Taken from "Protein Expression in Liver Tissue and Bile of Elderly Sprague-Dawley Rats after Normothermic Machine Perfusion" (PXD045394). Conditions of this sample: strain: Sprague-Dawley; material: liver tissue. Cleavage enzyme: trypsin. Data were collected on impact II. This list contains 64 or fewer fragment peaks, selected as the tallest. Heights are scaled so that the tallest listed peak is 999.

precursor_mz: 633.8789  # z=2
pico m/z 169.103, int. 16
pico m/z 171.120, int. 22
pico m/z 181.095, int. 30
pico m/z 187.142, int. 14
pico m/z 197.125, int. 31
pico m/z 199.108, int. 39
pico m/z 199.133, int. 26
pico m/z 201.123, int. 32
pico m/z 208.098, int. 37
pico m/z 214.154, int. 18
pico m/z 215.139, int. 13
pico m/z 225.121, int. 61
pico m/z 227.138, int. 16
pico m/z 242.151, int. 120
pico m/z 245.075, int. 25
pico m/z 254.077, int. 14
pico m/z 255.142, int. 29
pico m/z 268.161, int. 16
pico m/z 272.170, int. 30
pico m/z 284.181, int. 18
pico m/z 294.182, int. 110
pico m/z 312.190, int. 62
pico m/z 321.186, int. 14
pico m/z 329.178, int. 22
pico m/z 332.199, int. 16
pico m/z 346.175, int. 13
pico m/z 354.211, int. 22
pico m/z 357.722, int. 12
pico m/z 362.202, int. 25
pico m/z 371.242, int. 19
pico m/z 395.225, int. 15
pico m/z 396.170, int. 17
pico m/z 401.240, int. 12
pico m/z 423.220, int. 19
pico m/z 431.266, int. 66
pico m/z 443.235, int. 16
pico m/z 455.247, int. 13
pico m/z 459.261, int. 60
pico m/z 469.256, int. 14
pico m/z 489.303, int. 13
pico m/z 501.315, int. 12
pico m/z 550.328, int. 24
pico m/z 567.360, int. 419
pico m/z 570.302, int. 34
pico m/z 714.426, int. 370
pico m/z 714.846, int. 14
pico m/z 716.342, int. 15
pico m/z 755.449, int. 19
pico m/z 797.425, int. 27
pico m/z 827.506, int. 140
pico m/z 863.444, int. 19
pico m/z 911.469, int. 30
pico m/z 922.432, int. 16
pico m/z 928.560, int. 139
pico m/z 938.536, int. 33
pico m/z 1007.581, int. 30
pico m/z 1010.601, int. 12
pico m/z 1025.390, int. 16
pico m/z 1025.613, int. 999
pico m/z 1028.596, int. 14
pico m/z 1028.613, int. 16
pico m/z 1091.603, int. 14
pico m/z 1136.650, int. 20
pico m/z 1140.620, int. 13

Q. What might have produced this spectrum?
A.
  LQPTIFPVVPR, 99%

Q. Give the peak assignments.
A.
y2 272.17
y3 371.24
y5 567.36
y5^2 284.18
y6 714.43
y6^2 357.72
y7 827.51
y8 928.56
y9 1025.61
b2 242.15
y2-NH3 255.14
y3-NH3 354.21
y5-NH3 550.33
y10-NH3 1136.65
b2-NH3 225.12
b3-H2O 321.19
b4-NH3 423.22
a2 214.15
internal PT-H2O 181.10
internal TI-CO 187.14
internal PT 199.11
internal TI 215.14
internal PTI-H2O 294.18
internal PTI 312.19
internal PTIF 459.26

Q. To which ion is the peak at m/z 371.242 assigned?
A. Peak m/z 371.242 -> y3: the last 3 residues (VPR), charge 1+.

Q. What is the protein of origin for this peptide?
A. Long-chain-fatty-acid--CoA ligase 1 (Acsl1, P18163), residues 359 to 369.

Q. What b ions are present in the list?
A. b2.